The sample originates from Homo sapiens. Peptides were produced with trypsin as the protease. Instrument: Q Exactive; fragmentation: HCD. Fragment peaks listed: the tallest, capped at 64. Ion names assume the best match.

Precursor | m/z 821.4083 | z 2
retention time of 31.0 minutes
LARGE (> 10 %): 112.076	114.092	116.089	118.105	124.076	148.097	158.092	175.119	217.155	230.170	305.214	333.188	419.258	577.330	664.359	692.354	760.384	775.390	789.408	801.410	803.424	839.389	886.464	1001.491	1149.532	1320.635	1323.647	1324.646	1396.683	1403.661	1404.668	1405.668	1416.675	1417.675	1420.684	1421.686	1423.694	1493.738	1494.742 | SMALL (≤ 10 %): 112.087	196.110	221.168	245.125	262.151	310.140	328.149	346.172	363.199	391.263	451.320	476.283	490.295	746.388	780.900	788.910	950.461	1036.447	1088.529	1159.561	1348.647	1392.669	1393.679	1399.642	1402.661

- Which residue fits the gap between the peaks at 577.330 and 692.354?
  Measured gap 115.024 versus residue mass 115.027: a match to aspartate (D).

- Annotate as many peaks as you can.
  - y1 +R, 175.12
- y2 +S, 262.15
- y3 +T, 363.20
- y4 +I, 476.28
- y7 +PET, 803.42
- y8 +M(ox), 950.46
- b1 +(tmtpro)-N, 419.26
- b2 +A, 490.30
- b3 +S, 577.33
- b4 +D, 692.35
- b5 +M(ox), 839.39
- y1-NH3, 158.09
- y2-NH3, 245.13
- y3-NH3, 346.17
- y8-CH4SO, 886.46
- y9-CH4SO, 1001.49
- y10-CH4SO, 1088.53
- y11-CH4SO, 1159.56
- b5-CH4SO, 775.39
- a1, 391.26
- a4, 664.36
- parent-CH4SO^2+, 789.41
- imm R-NH3, 112.09
- tag ion, 305.21

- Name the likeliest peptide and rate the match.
  (tmtpro)-NASDM(ox)PETITSR 0.99

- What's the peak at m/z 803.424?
  For m/z 803.424, the assignment is y7: the last 7 residues (PETITSR), charge 1+.

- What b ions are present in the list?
  b1, b2, b3, b4 and b5.

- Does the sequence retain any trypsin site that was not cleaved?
  No.

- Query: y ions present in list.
  y1, y2, y3, y4, y7 and y8.